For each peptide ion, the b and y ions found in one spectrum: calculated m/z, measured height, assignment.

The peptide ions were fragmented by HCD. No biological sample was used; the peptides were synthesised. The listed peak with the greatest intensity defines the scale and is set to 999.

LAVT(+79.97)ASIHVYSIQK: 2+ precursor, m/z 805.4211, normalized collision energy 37
147.113 | 539 [y1]
185.128 | 999 [b2]
275.171 | 370 [y2]
388.255 | 110 [y3]
437.743 | 130 [y7^2+]
475.287 | 370 [y4]
638.351 | 669 [y5]
737.419 | 400 [y6]
873.423 | 80 [b8]
874.478 | 759 [y7]
987.562 | 150 [y8]
1074.594 | 340 [y9]
1145.631 | 210 [y10]

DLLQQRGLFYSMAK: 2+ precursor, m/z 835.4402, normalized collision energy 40
147.113 | 999 [y1]
218.150 | 979 [y2]
229.118 | 659 [b2]
342.202 | 200 [b3]
349.190 | 260 [y3]
406.225 | 70 [b7^2+]
436.222 | 230 [y4]
462.767 | 40 [b8^2+]
470.261 | 90 [b4]
598.320 | 60 [b5]
599.286 | 90 [y5]
721.385 | 30 [y12^2+]
746.354 | 60 [y6]
754.421 | 150 [b6]
777.927 | 30 [y13^2+]
811.442 | 180 [b7]
916.460 | 30 [y8]
924.526 | 410 [b8]
1071.595 | 470 [b9]
1200.619 | 80 [y10]
1234.658 | 80 [b10]
1321.690 | 140 [b11]
1328.678 | 40 [y11]
1452.730 | 30 [b12]

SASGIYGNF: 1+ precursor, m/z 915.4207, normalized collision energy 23
280.129 | 90 [y2]
303.130 | 100 [b4]
337.151 | 50 [y3]
416.214 | 400 [b5]
500.214 | 999 [y4]
579.277 | 450 [b6]
613.298 | 70 [y5]
636.299 | 200 [b7]
670.320 | 100 [y6]
750.342 | 270 [b8]
757.352 | 260 [y7]

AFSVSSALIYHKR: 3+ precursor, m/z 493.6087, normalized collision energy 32
175.119 | 240 [y1]
219.113 | 490 [b2]
220.640 | 20 [y3^2+]
302.172 | 50 [y4^2+]
303.214 | 150 [y2]
306.145 | 130 [b3]
358.714 | 80 [y5^2+]
415.256 | 170 [y6^2+]
440.273 | 310 [y3]
450.774 | 170 [y7^2+]
494.290 | 270 [y8^2+]
537.806 | 999 [y9^2+]
587.341 | 280 [y10^2+]
603.336 | 929 [y4]
630.857 | 849 [y11^2+]
704.391 | 60 [y12^2+]
716.420 | 689 [y5]
829.504 | 450 [y6]
900.541 | 220 [y7]
987.573 | 200 [y8]
1074.605 | 559 [y9]

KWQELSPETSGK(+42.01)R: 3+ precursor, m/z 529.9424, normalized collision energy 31
175.119 | 80 [y1]
245.143 | 40 [y4^2+]
295.666 | 50 [y5^2+]
315.182 | 30 [b2]
345.224 | 20 [y2]
386.703 | 90 [b6^2+]
402.246 | 300 [y3]
408.714 | 789 [y7^2+]
435.229 | 10 [b7^2+]
443.240 | 80 [b3]
452.230 | 90 [y8^2+]
489.278 | 509 [y4]
572.283 | 240 [b4]
573.293 | 40 [y10^2+]
590.326 | 999 [y5]
685.367 | 230 [b5]
719.368 | 390 [y6]
772.399 | 480 [b6]
816.421 | 420 [y7]
903.453 | 50 [y8]
998.494 | 120 [b8]

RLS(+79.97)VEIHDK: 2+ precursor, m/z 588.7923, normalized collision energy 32
147.113 | 599 [y1]
262.140 | 999 [y2]
270.192 | 200 [b2]
399.199 | 569 [y3]
458.226 | 200 [b7^2+]
512.283 | 260 [y4]
515.740 | 450 [b8^2+]
665.302 | 270 [b5]
740.394 | 130 [y6]
778.386 | 410 [b6]
915.445 | 190 [b7]
1030.472 | 120 [b8]

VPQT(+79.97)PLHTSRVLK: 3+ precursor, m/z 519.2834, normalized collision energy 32
147.113 | 300 [y1]
197.128 | 200 [b2]
260.197 | 50 [y2]
359.265 | 50 [y3]
420.756 | 450 [y7^2+]
525.825 | 949 [y9^2+]
599.292 | 150 [b10^2+]
602.398 | 250 [y5]
703.446 | 850 [y6]
705.369 | 300 [b12^2+]
728.887 | 999 [y12^2+]
840.505 | 300 [y7]
1050.642 | 350 [y9]

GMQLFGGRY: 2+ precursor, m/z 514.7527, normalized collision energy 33
182.081 | 50 [y1]
189.069 | 150 [b2]
300.150 | 70 [y5^2+]
317.128 | 360 [b3]
338.182 | 50 [y2]
395.204 | 70 [y3]
430.212 | 40 [b4]
452.225 | 569 [y4]
577.280 | 20 [b5]
599.294 | 999 [y5]
712.378 | 619 [y6]
840.436 | 260 [y7]
847.424 | 10 [b8]